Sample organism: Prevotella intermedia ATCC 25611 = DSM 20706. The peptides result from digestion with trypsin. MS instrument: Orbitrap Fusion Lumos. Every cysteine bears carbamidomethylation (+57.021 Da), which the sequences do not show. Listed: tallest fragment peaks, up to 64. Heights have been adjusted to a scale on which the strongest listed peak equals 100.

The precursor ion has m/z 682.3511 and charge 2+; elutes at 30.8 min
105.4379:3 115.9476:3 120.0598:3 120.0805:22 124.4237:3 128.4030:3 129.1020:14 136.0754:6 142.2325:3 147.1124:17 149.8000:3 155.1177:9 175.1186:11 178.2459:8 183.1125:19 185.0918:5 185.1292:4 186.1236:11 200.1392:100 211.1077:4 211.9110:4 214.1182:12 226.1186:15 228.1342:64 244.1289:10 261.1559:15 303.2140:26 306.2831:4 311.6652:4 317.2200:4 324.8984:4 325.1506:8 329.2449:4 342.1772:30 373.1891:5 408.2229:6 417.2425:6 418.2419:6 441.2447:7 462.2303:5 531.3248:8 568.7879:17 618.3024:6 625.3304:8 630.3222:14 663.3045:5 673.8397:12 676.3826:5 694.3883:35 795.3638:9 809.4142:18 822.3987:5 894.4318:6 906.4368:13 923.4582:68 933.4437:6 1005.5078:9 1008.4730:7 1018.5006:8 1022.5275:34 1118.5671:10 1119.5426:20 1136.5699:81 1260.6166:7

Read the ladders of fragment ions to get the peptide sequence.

The precursor sits at m/z 682.3511 with charge 2+, so the neutral mass is 1362.688 Da.

y-ion series, C-terminus onward, starting at 19.018 (water plus a proton):
y1 147.1124: +128.0946 = K
y2 303.2140: +156.1016 = R
y3 418.2419: +115.0279 = D
y4 531.3248: +113.0829 = L/I
y5 694.3883: +163.0635 = Y
y6 809.4142: +115.0259 = D
y7 923.4582: +114.0440 = N
y8 1022.5275: +99.0693 = V
y9 1136.5699: +114.0424 = N
MH+ minus the last y ion: 227.13 = a gap (could be A + R, or L/I + N, or Q + V, in either order)

Stepping through the b ions from the N-terminus, beginning from a proton (1.007):
b2 228.1342: +227.1269 = a gap (could be A + R, or L/I + N, or Q + V, in either order)
b3 342.1772: +114.0430 = N
b4 441.2447: +99.0675 = V

From these steps alone: {227.1269}NVNDYLDRK. L is written for L/I.

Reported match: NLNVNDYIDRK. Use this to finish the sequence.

- NL: calculated 227.127, observed 227.1269
The whole peptide comes to 1362.689 Da, against 1362.688 measured.

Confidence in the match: very strong, 99%
Matched peaks: 129.1020 = y1-H2O | 136.0754 = imm(Y) | 147.1124 = y1 | 186.1236 = internal NV-CO | 200.1392 = a2 | 211.1077 = b2-NH3 | 214.1182 = internal NV | 228.1342 = b2 | 303.2140 = y2 | 325.1506 = b3-NH3 | 342.1772 = b3 | 418.2419 = y3 | 441.2447 = b4 | 462.2303 = y7 2+ | 531.3248 = y4 | 568.7879 = y9 2+ | 625.3304 = y10 2+ | 673.8397 = prec-NH3 2+ | 676.3826 = y5-H2O | 694.3883 = y5 | 809.4142 = y6 | 906.4368 = y7-NH3 | 923.4582 = y7 | 1005.5078 = y8-NH3 | 1022.5275 = y8 | 1118.5671 = y9-H2O | 1119.5426 = y9-NH3 | 1136.5699 = y9